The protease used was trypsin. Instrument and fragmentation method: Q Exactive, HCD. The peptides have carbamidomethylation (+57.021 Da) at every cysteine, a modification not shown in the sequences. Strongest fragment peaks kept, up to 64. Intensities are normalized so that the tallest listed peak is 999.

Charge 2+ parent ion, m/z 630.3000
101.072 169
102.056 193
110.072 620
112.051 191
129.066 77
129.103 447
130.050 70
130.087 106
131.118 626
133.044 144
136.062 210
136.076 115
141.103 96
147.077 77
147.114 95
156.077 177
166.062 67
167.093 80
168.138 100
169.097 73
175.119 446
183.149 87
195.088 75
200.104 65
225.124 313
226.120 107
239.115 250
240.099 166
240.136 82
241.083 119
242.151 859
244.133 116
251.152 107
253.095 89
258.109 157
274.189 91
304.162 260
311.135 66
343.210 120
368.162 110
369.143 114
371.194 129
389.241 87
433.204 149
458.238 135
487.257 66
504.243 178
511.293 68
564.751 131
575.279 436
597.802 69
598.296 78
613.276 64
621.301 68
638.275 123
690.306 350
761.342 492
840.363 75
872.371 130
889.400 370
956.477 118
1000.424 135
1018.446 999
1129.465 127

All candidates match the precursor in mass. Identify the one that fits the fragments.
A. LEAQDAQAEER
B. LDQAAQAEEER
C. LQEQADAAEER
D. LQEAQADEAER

C
b and y ions matched in the spectrum: 4 for A, 4 for B, 11 for C and 8 for D.

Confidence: high, 99%
Peak annotations: 175.119 [y1]; 304.162 [y2]; 433.204 [y3]; 504.243 [y4]; 575.279 [y5]; 690.306 [y6]; 761.342 [y7]; 889.400 [y8]; 1018.446 [y9]; 242.151 [b2]; 371.194 [b3]; 872.371 [y8-NH3]; 564.751 [y10-H2O++]; 225.124 [b2-NH3]; 200.104 [internal QA]; 240.099 [internal QE-H2O]; 258.109 [internal QE]; 101.072 [imm Q]; 102.056 [imm E]